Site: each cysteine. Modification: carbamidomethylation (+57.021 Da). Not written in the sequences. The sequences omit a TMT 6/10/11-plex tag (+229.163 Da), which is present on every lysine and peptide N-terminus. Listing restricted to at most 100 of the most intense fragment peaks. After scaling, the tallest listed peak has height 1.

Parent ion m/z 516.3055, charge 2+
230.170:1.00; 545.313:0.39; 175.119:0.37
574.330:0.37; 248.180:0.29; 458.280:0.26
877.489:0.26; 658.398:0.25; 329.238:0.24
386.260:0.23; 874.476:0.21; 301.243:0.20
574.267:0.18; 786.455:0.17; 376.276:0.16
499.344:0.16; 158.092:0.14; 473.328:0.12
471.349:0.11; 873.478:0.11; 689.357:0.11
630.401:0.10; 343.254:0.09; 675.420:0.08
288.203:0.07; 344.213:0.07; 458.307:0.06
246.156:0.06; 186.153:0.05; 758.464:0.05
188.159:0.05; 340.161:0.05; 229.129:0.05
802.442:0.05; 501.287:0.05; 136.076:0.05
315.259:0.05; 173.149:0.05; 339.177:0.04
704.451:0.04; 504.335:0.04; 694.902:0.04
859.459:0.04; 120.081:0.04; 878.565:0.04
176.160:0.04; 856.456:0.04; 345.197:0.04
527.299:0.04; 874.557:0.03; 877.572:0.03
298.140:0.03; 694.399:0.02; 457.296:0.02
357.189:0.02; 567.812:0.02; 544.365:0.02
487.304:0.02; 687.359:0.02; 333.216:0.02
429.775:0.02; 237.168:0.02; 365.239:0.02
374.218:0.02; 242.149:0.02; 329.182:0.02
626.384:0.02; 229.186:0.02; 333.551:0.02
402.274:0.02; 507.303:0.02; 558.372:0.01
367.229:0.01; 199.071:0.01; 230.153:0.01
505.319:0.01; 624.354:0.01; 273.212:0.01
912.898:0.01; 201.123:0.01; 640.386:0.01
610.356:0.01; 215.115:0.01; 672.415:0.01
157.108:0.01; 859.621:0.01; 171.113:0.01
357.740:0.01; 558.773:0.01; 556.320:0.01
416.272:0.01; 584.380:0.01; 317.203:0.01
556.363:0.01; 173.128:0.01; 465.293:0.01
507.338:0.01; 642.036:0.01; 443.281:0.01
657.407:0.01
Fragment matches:
y1 +R 175.12
y2 +A 246.16
y3 +Q 374.22
y4 +L 487.30
y5 +S 574.33
y6 +D 689.36
b1 +I 343.25
b2 +D 458.28
b3 +S 545.31
b4 +L 658.40
b5 +Q 786.46
y1-H2O 157.11
y1-NH3 158.09
y2-NH3 229.13
y3-NH3 357.19
y5-H2O 556.32
b3-H2O 527.30
b4-H2O 640.39
a1 315.26
a4 630.40
a5 758.46
parent-H2O++ 507.30
int. SLQ 329.18
intact tag 230.17
First choice: IDSLQAR (firm, 99%)
Modified residues: only the fixed ones | Calculated mass: 1030.5974 Da | Error: -0.9 ppm | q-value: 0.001 | Measured neutral mass: 1030.596 Da | Order taken from the database: none

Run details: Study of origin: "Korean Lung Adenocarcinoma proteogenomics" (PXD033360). Source organism: Homo sapiens. The digestion used trypsin. Mass spectrometer: Q Exactive. Fragmentation method: HCD.